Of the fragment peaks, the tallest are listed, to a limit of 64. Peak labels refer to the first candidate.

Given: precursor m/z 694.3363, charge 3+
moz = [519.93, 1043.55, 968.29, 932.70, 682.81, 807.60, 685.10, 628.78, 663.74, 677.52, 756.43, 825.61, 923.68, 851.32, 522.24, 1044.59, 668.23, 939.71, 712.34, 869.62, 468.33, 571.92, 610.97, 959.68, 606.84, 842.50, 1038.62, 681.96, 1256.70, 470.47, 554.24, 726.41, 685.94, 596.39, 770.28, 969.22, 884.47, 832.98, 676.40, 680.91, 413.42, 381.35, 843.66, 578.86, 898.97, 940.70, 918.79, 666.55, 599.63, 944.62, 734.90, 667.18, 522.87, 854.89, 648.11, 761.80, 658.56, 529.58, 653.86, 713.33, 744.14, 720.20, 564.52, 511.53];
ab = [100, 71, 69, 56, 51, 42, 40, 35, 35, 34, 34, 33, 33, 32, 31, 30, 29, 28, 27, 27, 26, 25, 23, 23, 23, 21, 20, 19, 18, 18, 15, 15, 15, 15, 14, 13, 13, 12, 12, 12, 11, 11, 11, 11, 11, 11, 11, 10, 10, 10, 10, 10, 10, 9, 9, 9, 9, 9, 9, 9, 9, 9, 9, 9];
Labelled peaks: 381.35 = y3 +YAK, 468.33 = y4 +S, 596.39 = y5 +Q, 756.43 = y6 +C[+57.0215], 869.62 = y7 +L, 1043.55 = y8 +C[+71.0371], 522.24 = y8^2+, 571.92 = y9^2+ +V, 1256.70 = y10 +N, 628.78 = y10^2+, 898.97 = y15^2+, 712.34 = b6, 825.61 = b7 +I, 413.42 = b7^2+, 939.71 = b8 +N, 470.47 = b8^2+, 1038.62 = b9 +V, 519.93 = b9^2+, 606.84 = b10^2+ +C[+71.0371], 663.74 = b11^2+ +L, 807.60 = b13^2+ +C[+57.0215]Q, 851.32 = b14^2+ +S, 932.70 = b15^2+ +Y, 968.29 = b16^2+ +A, 923.68 = b15-H2O^2+, 713.33 = b6 iso1, 940.70 = b8 iso1, 1044.59 = y8 iso1
First choice: HFIEQGINVC[+71.0371]LC[+57.0215]QSYAK (prob. 0.90)
Precursor mass error: +0.0 ppm
Explained intensity: 62%
Backbone bonds with an ion: 12 of 16
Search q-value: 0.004

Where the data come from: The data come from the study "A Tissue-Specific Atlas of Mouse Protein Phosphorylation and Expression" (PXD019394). Material from Mus musculus was analysed. Recorded for this sample: run type: fraction series; material: brain; extract: whole proteome, in-gel tryptic digest; fraction: 9. Enzyme: trypsin. Fragmentation: CID; instrument: LTQ Orbitrap. MS2 resolution: low (0.5 m/z tolerance).